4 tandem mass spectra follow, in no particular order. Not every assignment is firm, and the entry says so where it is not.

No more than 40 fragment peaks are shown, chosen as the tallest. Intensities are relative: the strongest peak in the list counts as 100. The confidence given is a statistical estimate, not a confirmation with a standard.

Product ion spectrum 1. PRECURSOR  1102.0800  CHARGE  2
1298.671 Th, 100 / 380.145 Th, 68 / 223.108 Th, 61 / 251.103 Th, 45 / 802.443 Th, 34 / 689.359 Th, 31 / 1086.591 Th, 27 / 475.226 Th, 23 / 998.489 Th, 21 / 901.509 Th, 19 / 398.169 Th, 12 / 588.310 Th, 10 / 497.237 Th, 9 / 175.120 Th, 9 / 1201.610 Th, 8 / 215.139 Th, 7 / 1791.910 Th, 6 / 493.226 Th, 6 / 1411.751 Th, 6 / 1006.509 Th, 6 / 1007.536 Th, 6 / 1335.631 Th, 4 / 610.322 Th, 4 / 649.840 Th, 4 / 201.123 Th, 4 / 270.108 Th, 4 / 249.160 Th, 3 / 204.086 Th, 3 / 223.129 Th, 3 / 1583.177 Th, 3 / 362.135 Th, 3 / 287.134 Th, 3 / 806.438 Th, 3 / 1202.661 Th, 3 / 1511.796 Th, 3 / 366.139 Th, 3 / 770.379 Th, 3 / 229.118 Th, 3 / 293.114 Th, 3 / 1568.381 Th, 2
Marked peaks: y12+ 1298.671, int SYE 380.145, int SY-CO 223.108, int SY 251.103, y7+ 802.443, y6+ 689.359, y10+ 1086.591, y4+ 475.226, y8+ 901.509, int PDGQ 398.169, y5+ 588.310, int PDGQV 497.237, y1+ 175.120, y11+ 1201.610, int IT 215.139, int SYEL 493.226, y13+ 1411.751, int PDGQVI 610.322, y12++ 649.840, int PDG 270.108, int SYE-H2O 362.135, y2-NH3+ 287.134, int YE 293.114
Sequence: [+42.0106]-LEKSYELPDGQVITIGNER
Estimated probability: 90%
Chemical formula: C96H155N25O34; Residues whose order the peaks leave open: L1-E6, G10-Q11, G16-E18

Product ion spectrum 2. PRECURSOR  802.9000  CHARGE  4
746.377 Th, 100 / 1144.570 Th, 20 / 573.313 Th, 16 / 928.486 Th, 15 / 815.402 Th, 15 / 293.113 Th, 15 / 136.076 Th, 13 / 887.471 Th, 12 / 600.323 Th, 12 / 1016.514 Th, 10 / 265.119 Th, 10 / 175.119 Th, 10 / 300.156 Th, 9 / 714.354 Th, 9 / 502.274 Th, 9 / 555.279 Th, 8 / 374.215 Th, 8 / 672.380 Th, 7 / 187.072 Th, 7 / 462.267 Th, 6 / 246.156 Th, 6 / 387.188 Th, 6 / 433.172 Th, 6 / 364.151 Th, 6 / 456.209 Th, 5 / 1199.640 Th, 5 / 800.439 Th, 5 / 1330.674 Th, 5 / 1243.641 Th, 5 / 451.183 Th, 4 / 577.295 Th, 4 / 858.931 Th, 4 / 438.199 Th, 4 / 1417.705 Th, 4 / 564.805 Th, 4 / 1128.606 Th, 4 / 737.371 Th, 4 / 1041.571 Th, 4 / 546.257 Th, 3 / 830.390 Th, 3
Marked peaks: y10+ 1144.570, y5+ 573.313, Imm-Y 136.076, y8+ 887.471, y9+ 1016.514, y1+ 175.119, int DAL 300.156, y4+ 502.274, y3+ 374.215, y6+ 672.380, y2+ 246.156, int DALS 387.188, y7+ 800.439, y12+ 1330.674, y11+ 1243.641, y16++ 858.931, y13+ 1417.705
Sequence: M[+15.9949]QGYMKHATKTAKDALSSVQESQVAQQAR
Estimated probability: 60%
Competing matches: MQGYM[+15.9949]KHATKTAKDALSSVQESQVAQQAR (prob. 35%)
The peaks do not settle the modification site.
Protein's organism: Homo sapiens

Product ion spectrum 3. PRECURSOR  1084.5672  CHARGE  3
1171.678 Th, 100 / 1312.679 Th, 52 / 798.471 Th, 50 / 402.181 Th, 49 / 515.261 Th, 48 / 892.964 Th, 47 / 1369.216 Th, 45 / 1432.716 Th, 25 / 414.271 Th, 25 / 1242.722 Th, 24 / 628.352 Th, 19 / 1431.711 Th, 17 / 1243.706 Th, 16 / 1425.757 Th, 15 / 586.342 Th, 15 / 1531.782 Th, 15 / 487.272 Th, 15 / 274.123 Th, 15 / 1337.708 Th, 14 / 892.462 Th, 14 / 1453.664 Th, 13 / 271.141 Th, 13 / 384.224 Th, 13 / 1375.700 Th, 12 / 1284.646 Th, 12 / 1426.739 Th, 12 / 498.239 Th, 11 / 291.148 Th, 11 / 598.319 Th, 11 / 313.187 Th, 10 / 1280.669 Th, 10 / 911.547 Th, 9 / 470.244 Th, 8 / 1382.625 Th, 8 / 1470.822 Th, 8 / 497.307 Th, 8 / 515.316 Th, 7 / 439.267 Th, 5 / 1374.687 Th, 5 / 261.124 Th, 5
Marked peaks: y11+ 1171.678, y24++ 1312.679, y8+ 798.471, b4+ 402.181, b5+ 515.261, y25++ 1369.216, y4+ 414.271, y12+ 1242.722, b6+ 628.352, y26++ 1425.757, y11++ 586.342, a5+ 487.272, b3+ 274.123, int AAQ 271.141, int AAQI 384.224, b5-NH3+ 498.239, int AQI 313.187, y24-CH4SO++ 1280.669, y9+ 911.547, y14+ 1470.822, y5-H2O+ 497.307, y5+ 515.316, int PY 261.124
Sequence: MAAQIIGNM[+15.9949]YSLTDQKDLAPYLPSVTPGLK
Estimated probability: 90%
Chemical formula: C145H235N35O45S2; Protein's organism: Homo sapiens; Residues whose order the peaks leave open: M1-A3, G7-K16, D17-L18, P20-Y21, P23-V25, P27-K30

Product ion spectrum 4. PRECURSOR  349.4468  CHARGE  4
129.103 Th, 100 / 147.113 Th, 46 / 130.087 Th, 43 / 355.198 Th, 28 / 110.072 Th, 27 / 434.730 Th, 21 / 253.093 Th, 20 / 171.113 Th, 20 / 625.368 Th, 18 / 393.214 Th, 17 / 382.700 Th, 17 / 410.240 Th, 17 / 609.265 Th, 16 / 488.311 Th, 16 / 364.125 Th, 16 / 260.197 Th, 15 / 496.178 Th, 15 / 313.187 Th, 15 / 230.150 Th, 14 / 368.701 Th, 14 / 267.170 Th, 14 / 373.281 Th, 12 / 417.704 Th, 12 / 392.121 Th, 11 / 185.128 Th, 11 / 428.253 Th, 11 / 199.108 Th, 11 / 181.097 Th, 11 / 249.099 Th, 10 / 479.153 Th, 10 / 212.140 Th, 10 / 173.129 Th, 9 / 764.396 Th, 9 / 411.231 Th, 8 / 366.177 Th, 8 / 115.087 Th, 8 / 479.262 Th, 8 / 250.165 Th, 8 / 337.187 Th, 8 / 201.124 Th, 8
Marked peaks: y1-H2O+ 129.103, y1+ 147.113, y1-NH3+ 130.087, Imm-H 110.072, y7++ 434.730, int HD 253.093, int PT-CO 171.113, y5+ 625.368, b4-H2O+ 410.240, y4+ 488.311, y2+ 260.197, int NEHD 496.178, y5++ 313.187, b2+ 230.150, y6-H2O++ 368.701, y3+ 373.281, b4+ 428.253, int PT 199.108, int PT-H2O 181.097, b2-H2O+ 212.140, int TV-CO 173.129, int HDL 366.177, int HDLL 479.262, int TV 201.124
Sequence: TKPTVNEHDLLK
Estimated probability: 99%
Chemical formula: C61H103N17O20; Protein's organism: Homo sapiens; Residues whose order the peaks leave open: T1-K2, P3-T4, N6-E7

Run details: The biological source of the sample is Homo sapiens. For these spectra the fragmentation method was HCD.